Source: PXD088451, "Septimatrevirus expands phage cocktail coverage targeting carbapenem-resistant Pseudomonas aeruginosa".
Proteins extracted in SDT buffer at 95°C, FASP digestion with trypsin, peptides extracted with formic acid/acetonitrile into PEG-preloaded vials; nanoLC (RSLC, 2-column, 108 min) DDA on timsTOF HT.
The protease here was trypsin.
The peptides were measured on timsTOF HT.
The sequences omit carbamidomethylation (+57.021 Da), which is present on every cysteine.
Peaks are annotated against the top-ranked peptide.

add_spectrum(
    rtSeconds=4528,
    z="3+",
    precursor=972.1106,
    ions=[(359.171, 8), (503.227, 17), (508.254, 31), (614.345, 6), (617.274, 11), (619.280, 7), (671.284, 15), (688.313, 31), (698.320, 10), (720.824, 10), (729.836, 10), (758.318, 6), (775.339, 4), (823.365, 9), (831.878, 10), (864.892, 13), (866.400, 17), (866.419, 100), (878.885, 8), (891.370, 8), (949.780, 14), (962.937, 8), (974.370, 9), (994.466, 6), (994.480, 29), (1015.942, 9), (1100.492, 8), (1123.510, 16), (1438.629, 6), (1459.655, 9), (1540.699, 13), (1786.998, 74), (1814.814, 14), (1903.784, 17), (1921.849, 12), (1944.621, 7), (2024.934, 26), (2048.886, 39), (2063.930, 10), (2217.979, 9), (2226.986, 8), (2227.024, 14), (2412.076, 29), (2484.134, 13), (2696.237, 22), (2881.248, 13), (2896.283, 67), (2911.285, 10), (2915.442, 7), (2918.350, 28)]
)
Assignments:
508.254,y4
698.320,y5
866.419,y7
994.480,y8
1123.510,y9
1438.629,y11
1814.814,y15
2024.934,y17
2226.986,y19
2412.076,y21
2696.237,y24
503.227,b5
617.274,b6
688.313,b7
775.339,b8
1100.492,b11
2048.886,b19
671.284,b7-NH3
758.318,b8-NH3
1459.655,b15-NH3
1903.784,b18-NH3
359.171,int(PAW[Trp->Kynurenin])
Proposed sequence: SMVNANASDPLSSTTWEEQPAW[Trp->Kynurenin]SVM[Oxidation]R [90%]
Molecular formula: C122H188N34O45S2
Precursor error: +6.5 ppm
Share of listed intensity explained: 52%
Protein match: Tail fiber protein (A0AB39AI84)
Location: 108-133
Neutral mass: 2913.310 Da
Residues the ladder does not order: S1-M2, V3-A5, P10-L11, S12-T15, W16-E17, P20-A21, S23-R26